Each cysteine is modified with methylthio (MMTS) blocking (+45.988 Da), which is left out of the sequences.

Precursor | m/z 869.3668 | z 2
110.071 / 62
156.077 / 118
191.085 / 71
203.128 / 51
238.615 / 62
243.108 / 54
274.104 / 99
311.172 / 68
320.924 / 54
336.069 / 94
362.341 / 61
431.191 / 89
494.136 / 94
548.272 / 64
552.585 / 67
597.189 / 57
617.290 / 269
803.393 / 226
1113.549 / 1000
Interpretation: MSGECAPNVSVSVSTSH, 90%
Modifications: only the fixed ones
Chemical formula: C68H112N20O27S3
Calculated monoisotopic mass: 1736.7168 Da
Intensity explained: 83%
Measured neutral mass: 1736.719 Da
Residues whose order the peaks leave open: M1-A6, P7-V9, S10-V11, S12-V13, S14-T15
Ion assignments:
110.071 / 62 [Imm-H]
156.077 / 118 [y1]
191.085 / 71 [a2]
203.128 / 51 [?]
238.615 / 62 [?]
243.108 / 54 [y2]
274.104 / 99 [int. SGE]
311.172 / 68 [int. PNV]
320.924 / 54 [?]
336.069 / 94 [int. GEC]
362.341 / 61 [?]
431.191 / 89 [y4]
494.136 / 94 [?]
548.272 / 64 [y11-H2O^2+]
552.585 / 67 [?]
597.189 / 57 [?]
617.290 / 269 [y6]
803.393 / 226 [y8]
1113.549 / 1000 [y11]

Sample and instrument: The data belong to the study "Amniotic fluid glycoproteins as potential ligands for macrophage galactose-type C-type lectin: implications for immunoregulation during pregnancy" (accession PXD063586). The sample was obtained from Homo sapiens. Experimental condition: material: amniotic fluid. Digested with trypsin. Data acquired on Orbitrap Exploris 480.